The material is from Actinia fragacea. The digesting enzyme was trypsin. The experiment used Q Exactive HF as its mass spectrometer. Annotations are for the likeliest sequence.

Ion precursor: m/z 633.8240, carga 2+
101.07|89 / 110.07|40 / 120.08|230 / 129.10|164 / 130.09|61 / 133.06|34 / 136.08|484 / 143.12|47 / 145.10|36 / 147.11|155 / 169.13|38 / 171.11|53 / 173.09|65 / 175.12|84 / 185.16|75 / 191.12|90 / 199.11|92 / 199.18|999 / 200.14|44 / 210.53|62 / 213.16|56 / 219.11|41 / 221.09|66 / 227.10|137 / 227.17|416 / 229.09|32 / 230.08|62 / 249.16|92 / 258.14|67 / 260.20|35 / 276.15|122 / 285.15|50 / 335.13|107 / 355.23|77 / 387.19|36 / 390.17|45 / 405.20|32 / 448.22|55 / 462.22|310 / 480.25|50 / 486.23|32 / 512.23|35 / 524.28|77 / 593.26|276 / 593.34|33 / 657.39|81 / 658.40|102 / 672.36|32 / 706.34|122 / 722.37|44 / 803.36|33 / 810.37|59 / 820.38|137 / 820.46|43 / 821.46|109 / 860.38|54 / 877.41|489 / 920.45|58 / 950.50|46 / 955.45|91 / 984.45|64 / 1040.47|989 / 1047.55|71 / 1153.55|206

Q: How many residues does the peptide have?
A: Residues: 11.

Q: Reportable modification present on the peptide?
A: Nope.

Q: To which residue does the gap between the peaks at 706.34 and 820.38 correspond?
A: The match is asparagine (N): gap 114.04, residue mass 114.04.

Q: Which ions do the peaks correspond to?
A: 147.11: y1, 276.15: y2, 405.20: y3, 462.22: y4, 593.26: y5, 706.34: y6, 820.38: y7, 877.41: y8, 1040.47: y9, 1153.55: y10, 227.17: b2, 129.10: y1-H2O, 130.09: y1-NH3, 258.14: y2-H2O, 387.19: y3-H2O, 803.36: y7-NH3, 860.38: y8-NH3, 512.23: y9-NH3^2, 199.18: a2, 221.09: YG internal, 285.15: GNL internal, 335.13: YGN internal, 448.22: LYGN internal, 136.08: imm Y

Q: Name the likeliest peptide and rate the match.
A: ILYGNLMGEEK
Confidence: near certain
Runners-up: none found

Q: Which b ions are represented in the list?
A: b2.

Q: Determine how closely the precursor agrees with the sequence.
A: Computed m/z 633.8236, giving +0.7 ppm error.